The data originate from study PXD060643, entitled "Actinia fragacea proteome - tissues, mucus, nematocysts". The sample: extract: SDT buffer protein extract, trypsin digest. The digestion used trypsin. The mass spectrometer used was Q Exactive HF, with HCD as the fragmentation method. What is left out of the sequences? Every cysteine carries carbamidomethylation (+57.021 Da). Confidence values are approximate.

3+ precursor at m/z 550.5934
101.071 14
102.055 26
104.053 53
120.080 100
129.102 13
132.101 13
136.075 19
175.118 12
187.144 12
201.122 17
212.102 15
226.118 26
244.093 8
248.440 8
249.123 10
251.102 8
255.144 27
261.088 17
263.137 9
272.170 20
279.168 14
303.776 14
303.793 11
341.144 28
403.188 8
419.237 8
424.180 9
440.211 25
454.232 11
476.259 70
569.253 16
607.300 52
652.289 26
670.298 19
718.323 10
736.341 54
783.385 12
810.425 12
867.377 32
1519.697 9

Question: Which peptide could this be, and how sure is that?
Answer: PNEVETLMEMGFPR
Certainty: 99%

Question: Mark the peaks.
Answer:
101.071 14 unknown
102.055 26 E immonium
104.053 53 M immonium
120.080 100 F immonium
129.102 13 unknown
132.101 13 unknown
136.075 19 unknown
175.118 12 y1+
187.144 12 unknown
201.122 17 unknown
212.102 15 b2+
226.118 26 unknown
244.093 8 int NE
248.440 8 unknown
249.123 10 unknown
251.102 8 unknown
255.144 27 y2-NH3+
261.088 17 int ME
263.137 9 unknown
272.170 20 y2+
279.168 14 unknown
303.776 14 unknown
303.793 11 unknown
341.144 28 b3+
403.188 8 unknown
419.237 8 y3+
424.180 9 unknown
440.211 25 b4+
454.232 11 unknown
476.259 70 y4+
569.253 16 b5+
607.300 52 y5+
652.289 26 b6-H2O+
670.298 19 b6+
718.323 10 unknown
736.341 54 y6+
783.385 12 b7+
810.425 12 unknown
867.377 32 y7+
1519.697 9 unknown

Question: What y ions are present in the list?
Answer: y1, y2, y3, y4, y5, y6 and y7.

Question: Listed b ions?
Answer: b2, b3, b4, b5, b6 and b7.

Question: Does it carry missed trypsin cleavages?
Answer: None.